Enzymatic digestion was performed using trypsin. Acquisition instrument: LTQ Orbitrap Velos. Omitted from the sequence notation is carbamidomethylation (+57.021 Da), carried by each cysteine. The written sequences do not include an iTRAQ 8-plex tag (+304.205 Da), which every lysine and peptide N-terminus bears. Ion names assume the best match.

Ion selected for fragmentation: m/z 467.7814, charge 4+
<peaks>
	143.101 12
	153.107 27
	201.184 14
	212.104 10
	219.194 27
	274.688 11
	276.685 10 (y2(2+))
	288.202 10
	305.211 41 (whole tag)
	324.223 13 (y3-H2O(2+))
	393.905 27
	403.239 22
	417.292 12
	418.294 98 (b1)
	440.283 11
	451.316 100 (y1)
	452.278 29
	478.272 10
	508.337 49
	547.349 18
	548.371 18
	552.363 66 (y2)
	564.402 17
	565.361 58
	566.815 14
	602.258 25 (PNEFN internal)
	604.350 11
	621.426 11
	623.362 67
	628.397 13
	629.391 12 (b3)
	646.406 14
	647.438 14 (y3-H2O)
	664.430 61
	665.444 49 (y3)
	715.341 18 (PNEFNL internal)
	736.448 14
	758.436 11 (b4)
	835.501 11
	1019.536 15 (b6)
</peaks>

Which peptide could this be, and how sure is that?
LPNEFNLALTK [99%]